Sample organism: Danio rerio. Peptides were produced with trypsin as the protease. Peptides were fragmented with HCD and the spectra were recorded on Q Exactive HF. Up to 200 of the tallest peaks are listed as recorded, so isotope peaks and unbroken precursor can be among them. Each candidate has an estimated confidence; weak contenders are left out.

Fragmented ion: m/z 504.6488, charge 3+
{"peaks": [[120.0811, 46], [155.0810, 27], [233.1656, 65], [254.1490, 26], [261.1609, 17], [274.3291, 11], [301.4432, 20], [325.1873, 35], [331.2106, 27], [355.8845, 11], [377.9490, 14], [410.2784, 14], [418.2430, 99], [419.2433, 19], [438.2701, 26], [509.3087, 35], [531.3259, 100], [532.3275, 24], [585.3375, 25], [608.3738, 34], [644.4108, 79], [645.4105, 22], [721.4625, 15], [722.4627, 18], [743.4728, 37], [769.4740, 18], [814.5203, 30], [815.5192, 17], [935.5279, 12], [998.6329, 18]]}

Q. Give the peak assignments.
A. 120.0811 is imm F, 155.0810 is internal-PG, 233.1656 is a2, 254.1490 is internal-PGV, 261.1609 is b2, 325.1873 is internal-PGVA, 331.2106 is y3, 418.2430 is y4, 419.2433 is y4 M+1, 438.2701 is internal-PGVAL, 509.3087 is internal-PGVALA, 531.3259 is y5, 532.3275 is y5 M+1, 585.3375 is b6, 644.4108 is y6, 645.4105 is y6 M+1, 743.4728 is y7, 769.4740 is b8, 814.5203 is y8, 815.5192 is y8 M+1, 998.6329 is y10

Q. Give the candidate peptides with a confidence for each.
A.
1) IFPGVALAVILSGVR	almost certain, 99%

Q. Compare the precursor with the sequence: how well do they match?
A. That is an error of +0.7 ppm, since the calculated m/z is 504.6485.